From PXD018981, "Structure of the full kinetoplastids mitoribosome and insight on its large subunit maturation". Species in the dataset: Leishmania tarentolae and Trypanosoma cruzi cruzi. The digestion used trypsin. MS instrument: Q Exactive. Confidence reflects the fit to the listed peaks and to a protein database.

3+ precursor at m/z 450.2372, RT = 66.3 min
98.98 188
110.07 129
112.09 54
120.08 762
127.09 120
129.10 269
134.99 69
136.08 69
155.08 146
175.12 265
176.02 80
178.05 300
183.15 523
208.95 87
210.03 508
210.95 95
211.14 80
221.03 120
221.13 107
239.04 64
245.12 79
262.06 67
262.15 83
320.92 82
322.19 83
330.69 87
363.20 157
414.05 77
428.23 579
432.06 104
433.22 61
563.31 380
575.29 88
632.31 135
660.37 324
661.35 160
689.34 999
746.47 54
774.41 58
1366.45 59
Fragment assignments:
112.09: immonium R-NH3
120.08: b2-NH3++
127.09: internal GP-CO
155.08: internal GP
175.12: y1
183.15: internal PI-CO
211.14: internal PI
245.12: y2-NH3
262.15: y2
330.69: y6++
363.20: y3
428.23: b4
563.31: y5
575.29: b5
632.31: b6
660.37: y6
661.35: a7
689.34: b7
774.41: y8
Putative peptide: RVGDFGGPISTSR (confident, 99%)
PTMs: none | Chemical formula: C57H93N19O19 | Monoisotopic mass: 1347.6895 Da | Mass error: +0.2 ppm | Bonds covered: 8 of 12 | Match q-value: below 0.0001 | Protein match: Uncharacterized protein (LtaPh_2214500, A0A640KHV4) | Residues: 428-440 | Residues the ladder does not order: R1-D4, I9-S10